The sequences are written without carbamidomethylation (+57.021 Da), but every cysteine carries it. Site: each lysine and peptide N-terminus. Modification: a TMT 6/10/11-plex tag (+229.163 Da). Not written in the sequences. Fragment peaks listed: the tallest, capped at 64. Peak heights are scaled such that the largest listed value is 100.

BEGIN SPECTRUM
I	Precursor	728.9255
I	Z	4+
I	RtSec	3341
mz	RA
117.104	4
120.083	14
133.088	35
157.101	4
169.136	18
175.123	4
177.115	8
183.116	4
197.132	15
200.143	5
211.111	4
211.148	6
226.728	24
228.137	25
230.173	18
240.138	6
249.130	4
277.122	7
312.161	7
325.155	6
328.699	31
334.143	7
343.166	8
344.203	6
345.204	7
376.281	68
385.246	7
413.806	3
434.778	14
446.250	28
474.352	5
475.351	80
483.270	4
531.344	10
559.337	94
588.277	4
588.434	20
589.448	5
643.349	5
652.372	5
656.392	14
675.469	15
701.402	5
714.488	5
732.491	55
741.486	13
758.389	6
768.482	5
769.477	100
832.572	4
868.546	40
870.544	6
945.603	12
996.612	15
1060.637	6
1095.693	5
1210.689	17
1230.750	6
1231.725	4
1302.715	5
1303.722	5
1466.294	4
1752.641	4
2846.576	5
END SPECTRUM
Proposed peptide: SEIPIVQVDPVFEGLDGGVGSLVK
Certainty: 0.99
Mass error: +14.3 ppm
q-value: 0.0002
Precursor neutral mass: 2911.673 Da
Peak labels: 769.477 is b5; 559.337 is b3; 475.351 is y2; 376.281 is y1; 732.491 is y5; 868.546 is b6; 446.250 is b2; 228.137 is int. VQ; 588.434 is y3; 230.173 is tag ion; 169.136 is int. PV-28; 996.612 is b7; 197.132 is int. PV; 675.469 is y4; 656.392 is b4; 120.083 is imm(F); 741.486 is a5; 945.603 is y8; 531.344 is a3; 343.166 is int. QVD; 277.122 is int. FE; 312.161 is int. VDP; 334.143 is int. FEG; 1060.637 is y9; 1230.750 is y11; 344.203 is int. PVF; 211.148 is int. IP; 714.488 is y5-18; 652.372 is int. PIVQVD; 643.349 is int. PVFEGL; 200.143 is int. VQ-28; 249.130 is int. FE-28; 157.101 is int. GV

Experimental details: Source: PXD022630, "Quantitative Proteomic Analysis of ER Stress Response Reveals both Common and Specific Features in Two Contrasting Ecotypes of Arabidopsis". This sample is of Arabidopsis thaliana origin. The proteins underwent trypsin digestion. These are HCD spectra acquired on Q Exactive.